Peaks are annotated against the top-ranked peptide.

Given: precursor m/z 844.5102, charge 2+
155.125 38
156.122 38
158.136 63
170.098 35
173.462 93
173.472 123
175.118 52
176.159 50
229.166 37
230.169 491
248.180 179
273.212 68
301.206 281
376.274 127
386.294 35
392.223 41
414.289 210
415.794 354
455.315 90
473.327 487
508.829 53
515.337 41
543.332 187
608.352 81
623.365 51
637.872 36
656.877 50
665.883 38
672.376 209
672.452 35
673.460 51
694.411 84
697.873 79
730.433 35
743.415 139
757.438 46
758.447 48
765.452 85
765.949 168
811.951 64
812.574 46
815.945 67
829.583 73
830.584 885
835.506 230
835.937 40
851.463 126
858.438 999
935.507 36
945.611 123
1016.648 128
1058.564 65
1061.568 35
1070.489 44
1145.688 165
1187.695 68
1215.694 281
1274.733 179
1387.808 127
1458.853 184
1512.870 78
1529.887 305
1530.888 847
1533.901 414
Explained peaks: 376.274 (y1 +K[+229.1629]), 473.327 (y2 +P), 830.584 (y3 +K[+229.1629]), 945.611 (y4 +D), 1016.648 (y5 +A), 508.829 (y5++), 1145.688 (y6 +E), 1274.733 (y7 +E), 637.872 (y7++), 1387.808 (y8 +L), 694.411 (y8++), 301.206 (b1 +[+229.1629]-A), 414.289 (b2 +L), 543.332 (b3 +E), 672.376 (b4 +E), 743.415 (b5 +A), 858.438 (b6 +D), 1215.694 (b7 +K[+229.1629]), 608.352 (b7++), 656.877 (b8++ +P), 455.315 (y2-H2O), 812.574 (y3-H2O), 273.212 (a1), 386.294 (a2), 515.337 (a3), 1187.695 (a7), 835.506 (p-H2O++), 230.169 (cleaved tag)
ID: [+229.1629]-ALEEADK[+229.1629]PK[+229.1629] - high, 99%
Chemical formula: C67[13C]12H133N14[15N]3O22
Calculated monoisotopic mass: 1687.0125 Da
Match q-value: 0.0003
Measured neutral mass: 1687.006 Da

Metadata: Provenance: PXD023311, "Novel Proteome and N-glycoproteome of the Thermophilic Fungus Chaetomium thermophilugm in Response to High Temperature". In terms of species, the sample is from Thermochaetoides thermophila. Proteins were subjected to digestion with trypsin. Instrument: Q Exactive Plus, HCD.